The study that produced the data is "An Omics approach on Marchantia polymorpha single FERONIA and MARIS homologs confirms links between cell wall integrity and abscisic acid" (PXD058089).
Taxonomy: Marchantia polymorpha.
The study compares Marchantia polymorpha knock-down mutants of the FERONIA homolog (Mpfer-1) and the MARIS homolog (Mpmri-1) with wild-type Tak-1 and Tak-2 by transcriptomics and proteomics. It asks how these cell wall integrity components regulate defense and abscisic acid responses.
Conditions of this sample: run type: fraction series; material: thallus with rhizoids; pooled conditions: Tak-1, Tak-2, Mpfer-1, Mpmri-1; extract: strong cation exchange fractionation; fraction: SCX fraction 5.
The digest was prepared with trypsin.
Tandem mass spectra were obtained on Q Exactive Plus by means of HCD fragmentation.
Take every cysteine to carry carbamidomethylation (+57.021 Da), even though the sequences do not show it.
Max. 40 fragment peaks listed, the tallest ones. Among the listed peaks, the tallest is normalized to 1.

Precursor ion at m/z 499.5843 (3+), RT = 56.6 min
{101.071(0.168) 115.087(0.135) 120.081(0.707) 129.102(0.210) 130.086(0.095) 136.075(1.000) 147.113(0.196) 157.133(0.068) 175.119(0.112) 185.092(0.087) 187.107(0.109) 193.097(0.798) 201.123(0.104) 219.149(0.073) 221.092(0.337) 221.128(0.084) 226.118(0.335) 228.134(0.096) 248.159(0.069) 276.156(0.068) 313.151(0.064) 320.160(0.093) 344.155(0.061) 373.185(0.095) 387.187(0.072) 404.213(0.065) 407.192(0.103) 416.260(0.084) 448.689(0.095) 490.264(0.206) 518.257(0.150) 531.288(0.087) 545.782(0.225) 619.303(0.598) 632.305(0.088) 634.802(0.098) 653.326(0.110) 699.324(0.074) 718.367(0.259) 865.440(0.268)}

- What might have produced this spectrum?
  GYVSPQFVTNQEK - very high

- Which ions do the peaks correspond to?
  147.113 y1, 276.156 y2, 404.213 y3, 518.257 y4, 619.303 y5, 718.367 y6, 865.440 y7, 545.782 y9^2+, 221.092 b2, 320.160 b3, 407.192 b4, 632.305 b6, 129.102 y1-18, 130.086 y1-17, 387.187 y3-17, 193.097 a2, 185.092 int. SP, 187.107 int. VS, 201.123 int. VT, 226.118 int. PQ, 313.151 int. SPQ, 344.155 int. TNQ, 373.185 int. PQF, 101.071 imm. Q, 120.081 imm. F, 136.075 imm. Y

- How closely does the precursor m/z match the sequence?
  Compared with the calculated m/z (499.5842), the error amounts to +0.2 ppm.

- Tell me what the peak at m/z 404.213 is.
  m/z 404.213, ion y3, the last 3 residues (QEK), charge 1+.

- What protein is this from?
  RuBisCO large subunit-binding protein subunit alpha, chloroplastic (AXG93_509s1240, A0A176WBB0), residues 261 to 273.

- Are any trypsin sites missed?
  No, none.